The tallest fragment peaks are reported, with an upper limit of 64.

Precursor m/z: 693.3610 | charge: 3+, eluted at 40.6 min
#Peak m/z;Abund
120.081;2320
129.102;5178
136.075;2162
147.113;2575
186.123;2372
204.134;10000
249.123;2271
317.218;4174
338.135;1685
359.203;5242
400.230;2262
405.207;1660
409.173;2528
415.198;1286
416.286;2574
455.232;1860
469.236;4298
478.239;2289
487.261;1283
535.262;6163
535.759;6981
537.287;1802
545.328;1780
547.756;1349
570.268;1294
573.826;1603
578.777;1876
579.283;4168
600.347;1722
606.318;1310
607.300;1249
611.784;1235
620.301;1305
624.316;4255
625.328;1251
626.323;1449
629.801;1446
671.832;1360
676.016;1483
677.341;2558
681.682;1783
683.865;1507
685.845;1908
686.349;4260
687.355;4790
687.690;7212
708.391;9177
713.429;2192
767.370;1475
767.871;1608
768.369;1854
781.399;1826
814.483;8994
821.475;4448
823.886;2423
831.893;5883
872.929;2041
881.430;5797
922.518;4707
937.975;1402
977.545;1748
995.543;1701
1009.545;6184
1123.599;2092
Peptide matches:
  KRN(deam)HSPSFNSTIYEVIGK | firm, 99%
Mods: deamidation on N3
Elemental formula: C92H144N26O29
Calculated monoisotopic mass: 2077.0593 Da
Share of listed intensity explained: 66%
Bonds covered: 13 of 17
Residues whose order the peaks leave open: K1-N3, P6-F8
Peak annotations:
* 120.08 = immonium F
* 129.10 = y1-H2O
* 136.08 = immonium Y
* 147.11 = y1
* 186.12 = y2-H2O
* 204.13 = y2
* 317.22 = y3
* 400.23 = b3
* 416.29 = y4
* 469.24 = b8-H2O 2+
* 478.24 = b8 2+
* 535.26 = b9 2+
* 535.76 = b9 2+ 13C
* 537.29 = b4
* 545.33 = y5
* 570.27 = b10-NH3 2+
* 578.78 = b10 2+
* 606.32 = b5-H2O
* 607.30 = b5-NH3
* 620.30 = b11-H2O 2+
* 624.32 = b5
* 685.85 = b12 2+
* 687.36 = p-H2O 3+
* 687.69 = p-NH3 3+
* 708.39 = y6
* 767.37 = b13 2+
* 767.87 = b13 2+ 13C
* 768.37 = b13 2+ 13C2
* 821.48 = y7
* 831.89 = b14 2+
* 881.43 = b15 2+
* 922.52 = y8
* 937.98 = b16 2+
* 1009.55 = y9
* 1123.60 = y10

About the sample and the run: Organism of origin: Homo sapiens. Cleavage enzyme: trypsin. Ions fragmented via HCD.